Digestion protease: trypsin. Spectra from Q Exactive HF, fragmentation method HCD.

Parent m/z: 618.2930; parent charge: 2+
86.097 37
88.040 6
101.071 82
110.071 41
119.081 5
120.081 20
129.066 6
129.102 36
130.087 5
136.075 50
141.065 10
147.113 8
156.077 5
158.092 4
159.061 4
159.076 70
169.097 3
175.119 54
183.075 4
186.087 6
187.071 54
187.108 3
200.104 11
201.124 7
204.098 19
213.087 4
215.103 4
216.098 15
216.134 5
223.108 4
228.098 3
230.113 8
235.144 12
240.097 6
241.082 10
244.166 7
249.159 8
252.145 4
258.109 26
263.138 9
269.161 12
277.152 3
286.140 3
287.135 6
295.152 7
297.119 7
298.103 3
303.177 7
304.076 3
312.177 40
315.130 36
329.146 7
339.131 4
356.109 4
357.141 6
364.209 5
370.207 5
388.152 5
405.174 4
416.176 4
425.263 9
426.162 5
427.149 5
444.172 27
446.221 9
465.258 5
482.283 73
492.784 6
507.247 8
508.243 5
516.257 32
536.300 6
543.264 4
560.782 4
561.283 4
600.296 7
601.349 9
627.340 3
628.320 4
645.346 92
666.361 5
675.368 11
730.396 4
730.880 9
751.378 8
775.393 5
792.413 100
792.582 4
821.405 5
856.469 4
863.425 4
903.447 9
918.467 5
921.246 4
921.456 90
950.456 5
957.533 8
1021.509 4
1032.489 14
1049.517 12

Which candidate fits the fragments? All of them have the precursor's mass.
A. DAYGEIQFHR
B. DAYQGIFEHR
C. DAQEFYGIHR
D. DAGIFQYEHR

C: DAQEFYGIHR. A count of matched b and y ions gives 5 for A, 5 for B, 12 for C and 5 for D.

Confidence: 99%
Peak labels:
86.097,immonium L/I
88.040,a1
101.071,immonium Q
110.071,immonium H
120.081,immonium F
136.075,immonium Y
158.092,y1-NH3
159.076,a2
175.119,y1
187.071,b2
200.104,internal-AQ
230.113,internal-QE-CO
240.097,internal-QE-H2O
258.109,internal-QE
287.135,a3
295.152,y2-NH3
297.119,b3-H2O
298.103,b3-NH3
312.177,y2
315.130,b3
329.146,internal-AQE
405.174,internal-QEF
416.176,a4
425.263,y3
426.162,b4-H2O
427.149,b4-NH3
444.172,b4
465.258,y4-NH3
482.283,y4
516.257,y8-H2O(2+)
560.782,y9(2+)
561.283,y9(2+) M+1
628.320,y5-NH3
645.346,y5
775.393,y6-NH3
792.413,y6
903.447,y7-H2O
921.456,y7
1032.489,y8-NH3
1049.517,y8